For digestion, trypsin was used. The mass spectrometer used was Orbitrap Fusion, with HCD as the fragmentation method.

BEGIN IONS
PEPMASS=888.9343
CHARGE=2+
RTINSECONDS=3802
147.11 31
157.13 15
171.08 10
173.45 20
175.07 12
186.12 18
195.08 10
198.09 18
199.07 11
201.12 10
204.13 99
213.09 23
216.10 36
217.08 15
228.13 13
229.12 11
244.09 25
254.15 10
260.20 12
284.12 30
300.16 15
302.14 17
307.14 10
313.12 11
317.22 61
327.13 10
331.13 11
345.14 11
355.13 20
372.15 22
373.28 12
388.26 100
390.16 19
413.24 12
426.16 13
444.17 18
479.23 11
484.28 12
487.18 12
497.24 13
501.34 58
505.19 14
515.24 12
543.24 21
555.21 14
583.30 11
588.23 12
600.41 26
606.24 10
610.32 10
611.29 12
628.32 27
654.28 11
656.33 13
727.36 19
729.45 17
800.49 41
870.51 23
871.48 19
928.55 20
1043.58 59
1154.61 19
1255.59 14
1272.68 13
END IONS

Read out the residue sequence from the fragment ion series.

The neutral mass of the precursor (m/z 888.9343, 2+) is 1775.854 Da.

y series read C-terminus first; origin at water plus a proton (19.018):
y1 147.11: +128.09 = K
y2 204.13: +57.02 = G
y3 317.22: +113.09 = L/I
y4 388.26: +71.04 = A
y5 501.34: +113.08 = L/I
y6 600.41: +99.07 = V
y7 729.45: +129.04 = E
y8 800.49: +71.04 = A
y9 928.55: +128.06 = Q
y10 1043.58: +115.03 = possibly D
y12 1272.68: +229.10 = a gap consistent with Q + T
Mass difference, last y ion to MH+: 504.18 = an unresolved gap

Here is the b series, read from the N-terminus and starting from a proton (1.007):
b2 175.07: +174.06 = possibly S + S
b4 390.16: +215.09 = a gap consistent with N + T, or Q + S
b5 505.19: +115.03 = D
b6 606.24: +101.05 = T

From b 606.24, y 1043.58 and the neutral mass: 128.05 = Q

These singly charged ions give only part of the sequence: [gap 174.06][gap 215.09]DTQ[gap 115.03]QAEVLALGK. I and L are not distinguished.

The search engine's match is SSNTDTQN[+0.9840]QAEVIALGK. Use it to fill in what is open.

Gap 174.06 -> SS (174.064)
Gap 215.09 -> NT (215.091)
Gap 115.03 -> N[+0.9840] (115.027)
Total: 1775.854 Da calculated, 1775.854 Da from the precursor.

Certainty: 99%
Labelled peaks:
  147.11 y1
  175.07 b2
  186.12 y2-H2O
  198.09 internal NT-H2O
  199.07 internal TD-H2O
  201.12 internal EV-CO
  204.13 y2
  216.10 internal NT
  217.08 internal TD
  229.12 internal EV
  244.09 internal QN[+0.9840]
  300.16 internal AEV
  313.12 internal NTD-H2O
  317.22 y3
  327.13 internal DTQ-H2O
  331.13 internal NTD
  345.14 internal DTQ
  372.15 b4-H2O
  388.26 y4
  390.16 b4
  413.24 internal AEVI
  444.17 internal N[+0.9840]QAE
  487.18 b5-H2O
  501.34 y5
  505.19 b5
  588.23 b6-H2O
  600.41 y6
  606.24 b6
  729.45 y7
  800.49 y8
  928.55 y9
  1043.58 y10
  1154.61 y11-NH3
  1272.68 y12